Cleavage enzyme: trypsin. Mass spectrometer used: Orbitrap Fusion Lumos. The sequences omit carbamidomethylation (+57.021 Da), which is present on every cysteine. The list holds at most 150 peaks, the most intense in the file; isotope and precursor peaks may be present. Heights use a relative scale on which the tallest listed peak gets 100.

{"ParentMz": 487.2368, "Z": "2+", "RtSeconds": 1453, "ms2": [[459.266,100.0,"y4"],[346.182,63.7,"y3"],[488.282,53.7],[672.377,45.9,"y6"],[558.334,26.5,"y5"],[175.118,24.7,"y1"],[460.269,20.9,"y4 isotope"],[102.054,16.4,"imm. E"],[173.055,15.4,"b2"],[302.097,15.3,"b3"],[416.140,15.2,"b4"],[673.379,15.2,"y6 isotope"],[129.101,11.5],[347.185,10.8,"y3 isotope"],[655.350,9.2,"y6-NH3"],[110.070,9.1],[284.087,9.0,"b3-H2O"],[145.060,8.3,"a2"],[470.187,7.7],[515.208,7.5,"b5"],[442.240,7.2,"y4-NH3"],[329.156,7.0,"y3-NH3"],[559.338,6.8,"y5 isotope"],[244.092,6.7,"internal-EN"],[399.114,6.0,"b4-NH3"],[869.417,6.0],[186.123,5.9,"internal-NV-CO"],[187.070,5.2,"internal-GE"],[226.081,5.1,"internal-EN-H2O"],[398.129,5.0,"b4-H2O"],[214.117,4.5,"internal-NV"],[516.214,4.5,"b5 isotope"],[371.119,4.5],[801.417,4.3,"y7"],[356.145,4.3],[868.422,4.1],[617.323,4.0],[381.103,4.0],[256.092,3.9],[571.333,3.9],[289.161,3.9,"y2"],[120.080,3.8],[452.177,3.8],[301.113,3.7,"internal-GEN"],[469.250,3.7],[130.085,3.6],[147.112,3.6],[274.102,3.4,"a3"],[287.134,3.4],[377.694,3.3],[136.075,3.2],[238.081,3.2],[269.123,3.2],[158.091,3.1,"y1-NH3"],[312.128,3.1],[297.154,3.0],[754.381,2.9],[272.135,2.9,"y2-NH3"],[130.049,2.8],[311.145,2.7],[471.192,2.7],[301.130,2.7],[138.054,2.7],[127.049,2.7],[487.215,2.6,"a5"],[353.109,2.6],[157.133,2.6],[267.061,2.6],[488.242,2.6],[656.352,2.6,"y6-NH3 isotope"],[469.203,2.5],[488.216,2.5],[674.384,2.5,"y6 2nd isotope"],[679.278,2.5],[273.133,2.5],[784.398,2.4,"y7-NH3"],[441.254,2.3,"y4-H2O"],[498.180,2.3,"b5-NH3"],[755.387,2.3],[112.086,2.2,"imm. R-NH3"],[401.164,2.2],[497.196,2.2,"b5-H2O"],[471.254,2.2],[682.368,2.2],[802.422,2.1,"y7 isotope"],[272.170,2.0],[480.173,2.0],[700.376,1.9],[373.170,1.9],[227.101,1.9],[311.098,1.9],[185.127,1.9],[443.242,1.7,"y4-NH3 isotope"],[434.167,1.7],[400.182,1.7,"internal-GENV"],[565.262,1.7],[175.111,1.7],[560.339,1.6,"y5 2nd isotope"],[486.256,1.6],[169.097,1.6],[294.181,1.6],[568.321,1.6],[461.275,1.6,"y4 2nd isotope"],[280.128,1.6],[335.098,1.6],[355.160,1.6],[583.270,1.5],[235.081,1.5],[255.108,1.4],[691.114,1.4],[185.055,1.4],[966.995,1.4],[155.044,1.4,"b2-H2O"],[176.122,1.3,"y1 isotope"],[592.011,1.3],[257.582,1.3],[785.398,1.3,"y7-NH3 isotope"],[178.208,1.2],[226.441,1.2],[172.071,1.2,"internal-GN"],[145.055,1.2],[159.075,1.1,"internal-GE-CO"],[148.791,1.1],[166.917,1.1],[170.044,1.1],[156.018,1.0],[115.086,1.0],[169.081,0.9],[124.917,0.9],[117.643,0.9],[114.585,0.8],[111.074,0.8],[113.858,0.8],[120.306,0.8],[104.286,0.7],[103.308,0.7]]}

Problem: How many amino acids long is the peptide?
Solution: Residues: 9.

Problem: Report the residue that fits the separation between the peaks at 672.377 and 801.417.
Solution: With a residue mass of 129.043, glutamate (E) matches the gap of 129.040.

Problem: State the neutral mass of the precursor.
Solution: The neutral mass is 972.459 Da, from (m/z − 1.00728) × 2.

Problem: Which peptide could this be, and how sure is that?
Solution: DGENVIGNR
P(correct): 0.99

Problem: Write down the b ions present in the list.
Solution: b2, b3, b4 and b5.

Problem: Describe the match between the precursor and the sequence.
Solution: The mass error is -3.5 ppm, as the calculated m/z is 487.2385.

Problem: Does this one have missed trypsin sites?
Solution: Zero.